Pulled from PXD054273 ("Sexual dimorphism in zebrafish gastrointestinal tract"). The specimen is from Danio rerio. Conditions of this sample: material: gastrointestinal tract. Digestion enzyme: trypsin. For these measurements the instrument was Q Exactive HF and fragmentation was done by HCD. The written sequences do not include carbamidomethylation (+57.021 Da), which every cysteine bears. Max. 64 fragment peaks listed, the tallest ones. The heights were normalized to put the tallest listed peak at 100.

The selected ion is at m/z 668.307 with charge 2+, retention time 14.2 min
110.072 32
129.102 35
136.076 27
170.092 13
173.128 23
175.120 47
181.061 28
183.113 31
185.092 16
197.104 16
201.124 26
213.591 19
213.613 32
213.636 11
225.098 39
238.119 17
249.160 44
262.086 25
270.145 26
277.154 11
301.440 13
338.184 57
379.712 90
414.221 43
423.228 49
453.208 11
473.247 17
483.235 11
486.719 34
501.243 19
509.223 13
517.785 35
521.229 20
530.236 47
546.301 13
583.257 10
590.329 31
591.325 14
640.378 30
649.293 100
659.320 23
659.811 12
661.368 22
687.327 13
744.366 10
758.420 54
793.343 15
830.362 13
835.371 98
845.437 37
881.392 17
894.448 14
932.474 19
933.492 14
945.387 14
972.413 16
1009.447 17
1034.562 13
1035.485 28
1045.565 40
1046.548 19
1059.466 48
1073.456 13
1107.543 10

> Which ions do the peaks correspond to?
H immonium 110.072, Y immonium 136.076, y1+ 175.120, a2+ 249.160, b2+ 277.154, internal ISH 338.184, b4-H2O+ 483.235, y9++ 486.719, b4+ 501.243, y5+ 521.229, y10++ 530.236, y7+ 649.293, b5+ 687.327, y8+ 835.371, y10+ 1059.466

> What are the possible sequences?
YISHWGAGSSDR (confidence 0.99)

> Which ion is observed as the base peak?
m/z 649.293 = y7+; the last 7 residues (GAGSSDR), charge 1+.

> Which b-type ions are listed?
b2, b4 and b5.